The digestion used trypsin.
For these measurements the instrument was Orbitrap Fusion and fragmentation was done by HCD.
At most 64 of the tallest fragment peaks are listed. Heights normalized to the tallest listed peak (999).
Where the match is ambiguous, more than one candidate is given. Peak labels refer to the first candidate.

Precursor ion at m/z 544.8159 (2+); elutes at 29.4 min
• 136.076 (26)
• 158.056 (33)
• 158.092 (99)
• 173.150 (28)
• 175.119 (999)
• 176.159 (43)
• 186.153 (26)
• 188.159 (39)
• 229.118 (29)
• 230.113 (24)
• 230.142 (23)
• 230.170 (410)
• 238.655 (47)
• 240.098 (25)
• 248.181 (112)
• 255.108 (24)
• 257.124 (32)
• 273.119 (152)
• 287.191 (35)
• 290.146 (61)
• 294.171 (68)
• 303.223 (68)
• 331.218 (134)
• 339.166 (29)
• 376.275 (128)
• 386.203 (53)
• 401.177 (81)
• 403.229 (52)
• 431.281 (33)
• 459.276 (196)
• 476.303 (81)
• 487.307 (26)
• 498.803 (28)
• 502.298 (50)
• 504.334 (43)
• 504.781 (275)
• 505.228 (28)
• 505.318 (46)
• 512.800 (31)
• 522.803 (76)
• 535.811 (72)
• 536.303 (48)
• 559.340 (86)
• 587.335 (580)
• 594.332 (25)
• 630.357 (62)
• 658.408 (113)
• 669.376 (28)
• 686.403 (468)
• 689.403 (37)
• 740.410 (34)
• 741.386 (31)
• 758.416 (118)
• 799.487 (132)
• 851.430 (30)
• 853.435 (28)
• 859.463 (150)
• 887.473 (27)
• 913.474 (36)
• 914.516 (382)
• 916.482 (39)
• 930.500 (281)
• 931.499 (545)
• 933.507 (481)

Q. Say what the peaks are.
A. 175.119 y(1) +R, 290.146 y(2) +D, 403.229 y(3) +I, 502.298 y(4) +V, 630.357 y(5) +Q, 758.416 y(6) +Q, 331.218 b(1) +[+229.1629]-T, 459.276 b(2) +Q, 587.335 b(3) +Q, 686.403 b(4) +V, 799.487 b(5) +I, 914.516 b(6) +D, 158.092 y(1)-17, 273.119 y(2)-17, 386.203 y(3)-17, 740.410 y(6)-18, 741.386 y(6)-17, 669.376 b(4)-17, 303.223 a(1), 431.281 a(2), 559.340 a(3), 658.408 a(4), 535.811 parent-18^2, 536.303 parent-17^2, 229.118 int ID, 257.124 int QQ, 230.170 cleaved tag

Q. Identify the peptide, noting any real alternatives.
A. [+229.1629]-TQQVIDR
Certainty: 0.99
Also possible: n/a

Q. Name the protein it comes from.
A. DDRGK domain-containing protein 1 (Ddrgk1, Q9VDD1), residues 235 to 241.

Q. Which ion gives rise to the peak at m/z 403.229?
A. The m/z 403.229 peak is y(3), meaning the last 3 residues (IDR), charge 1+.